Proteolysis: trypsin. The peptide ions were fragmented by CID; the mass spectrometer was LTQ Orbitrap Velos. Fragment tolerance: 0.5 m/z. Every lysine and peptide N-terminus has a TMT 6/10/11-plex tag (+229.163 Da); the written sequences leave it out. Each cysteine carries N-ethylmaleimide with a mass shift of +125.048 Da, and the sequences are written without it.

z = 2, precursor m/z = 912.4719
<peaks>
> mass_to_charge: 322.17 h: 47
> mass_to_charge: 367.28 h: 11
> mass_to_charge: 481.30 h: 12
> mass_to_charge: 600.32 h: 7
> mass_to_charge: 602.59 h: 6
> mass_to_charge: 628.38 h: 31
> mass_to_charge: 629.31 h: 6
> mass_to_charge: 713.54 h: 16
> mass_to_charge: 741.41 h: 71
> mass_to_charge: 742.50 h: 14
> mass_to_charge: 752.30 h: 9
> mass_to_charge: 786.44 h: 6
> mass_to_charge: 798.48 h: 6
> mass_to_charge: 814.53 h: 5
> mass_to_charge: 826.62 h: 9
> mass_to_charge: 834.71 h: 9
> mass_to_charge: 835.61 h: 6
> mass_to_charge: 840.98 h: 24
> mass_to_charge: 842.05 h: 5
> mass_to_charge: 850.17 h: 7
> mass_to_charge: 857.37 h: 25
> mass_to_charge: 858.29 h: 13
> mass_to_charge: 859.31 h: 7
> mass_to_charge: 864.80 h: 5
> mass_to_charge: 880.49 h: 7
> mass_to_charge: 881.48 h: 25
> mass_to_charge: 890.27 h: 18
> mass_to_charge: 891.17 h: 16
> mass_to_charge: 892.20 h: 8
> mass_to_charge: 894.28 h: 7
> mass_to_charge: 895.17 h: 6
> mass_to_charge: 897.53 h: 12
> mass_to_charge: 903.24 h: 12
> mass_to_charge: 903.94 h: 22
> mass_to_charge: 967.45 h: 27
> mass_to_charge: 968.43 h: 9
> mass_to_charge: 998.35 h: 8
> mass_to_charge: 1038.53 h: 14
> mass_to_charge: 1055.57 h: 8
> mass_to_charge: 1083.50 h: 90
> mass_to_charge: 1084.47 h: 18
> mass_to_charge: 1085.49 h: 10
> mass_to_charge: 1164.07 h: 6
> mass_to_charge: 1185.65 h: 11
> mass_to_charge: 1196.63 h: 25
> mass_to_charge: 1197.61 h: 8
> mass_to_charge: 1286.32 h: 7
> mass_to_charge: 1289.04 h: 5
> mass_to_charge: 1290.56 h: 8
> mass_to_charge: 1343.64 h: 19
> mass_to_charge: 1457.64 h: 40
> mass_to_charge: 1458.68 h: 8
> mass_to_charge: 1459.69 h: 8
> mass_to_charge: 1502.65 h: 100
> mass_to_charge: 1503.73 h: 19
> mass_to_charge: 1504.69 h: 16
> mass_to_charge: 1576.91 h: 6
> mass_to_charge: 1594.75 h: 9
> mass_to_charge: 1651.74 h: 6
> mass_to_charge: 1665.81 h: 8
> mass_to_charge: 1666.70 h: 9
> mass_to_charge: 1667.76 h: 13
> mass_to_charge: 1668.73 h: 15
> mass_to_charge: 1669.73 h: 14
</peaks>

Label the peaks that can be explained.
y2+ (322.17); y6+ (786.44); y7+ (857.37); y9+ (1083.50); y10+ (1196.63); y11+ (1343.64); y12+ (1457.64); b1+ (367.28); b2+ (481.30); b3+ (628.38); b4+ (741.41); b6+ (967.45); b7+ (1038.53); b8+ (1185.65); b11+ (1502.65); a3+ (600.32); b3+ isotope (629.31); b4+ isotope (742.50); y7+ isotope (858.29); y9+ isotope (1084.47); y10+ isotope (1197.61); y12+ isotope (1458.68); b11+ isotope (1503.73)

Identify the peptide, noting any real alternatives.
HNFLPEAFTTDFR
Certainty: 0.99

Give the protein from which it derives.
ER degradation-enhancing alpha-mannosidase-like protein 3 (Edem3, Q2HXL6), residues 383 to 395.

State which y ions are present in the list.
y2, y6, y7, y9, y10, y11 and y12.

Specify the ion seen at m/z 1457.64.
Identity of m/z 1457.64: y12+ - the last 12 residues (NFLPEAFTTDFR), charge 1+.